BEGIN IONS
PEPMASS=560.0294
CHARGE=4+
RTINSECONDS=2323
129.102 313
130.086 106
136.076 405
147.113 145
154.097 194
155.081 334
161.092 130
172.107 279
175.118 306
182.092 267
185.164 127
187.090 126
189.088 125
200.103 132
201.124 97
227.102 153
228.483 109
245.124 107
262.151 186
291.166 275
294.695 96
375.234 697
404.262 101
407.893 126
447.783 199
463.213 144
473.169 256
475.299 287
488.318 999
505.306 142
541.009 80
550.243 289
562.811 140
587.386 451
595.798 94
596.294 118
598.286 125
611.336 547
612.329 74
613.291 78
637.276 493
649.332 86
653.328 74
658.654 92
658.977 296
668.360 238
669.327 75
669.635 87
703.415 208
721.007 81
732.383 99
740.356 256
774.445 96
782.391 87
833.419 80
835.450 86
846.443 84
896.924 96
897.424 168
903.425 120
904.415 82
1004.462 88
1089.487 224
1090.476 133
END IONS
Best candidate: TSPEMDIQNPDDGARKPIPR, 90%
PTMs: none
Molecular formula: C93H153N29O33S
Mass error: -1.0 ppm
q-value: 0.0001
Source protein: Proliferation marker protein Ki-67 (MKI67, P46013)
Protein positions: 3127-3146
Taxon: Homo sapiens
Precursor neutral mass: 2236.088 Da
Stretches of unproven order: T1-S2, P3-M5, D6-I7, G13-P19
Matched peaks: a2 at 161.092, y1 at 175.118, b2 at 189.088, y11+++ at 407.893, y8++ at 447.783, y10++ at 562.811, y11++ at 611.336, y12++ at 668.360, y13++ at 732.383, y15++ at 846.443

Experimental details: Organism(s): Homo sapiens. Nuclear extracts (5 mg) immunoprecipitated with mNeonGreen-Trap magnetic agarose beads, on-bead trypsin/LysC digestion, C18 StageTip desalting; label-free nanoLC-MS/MS on Orbitrap Exploris 480. The sample: strain: HEK-293T; material: nuclear extract; extract: mNeonGreen-Trap immunoprecipitation. The digest was prepared with trypsin. The peptide ions were fragmented by HCD; the mass spectrometer was Orbitrap Exploris 480.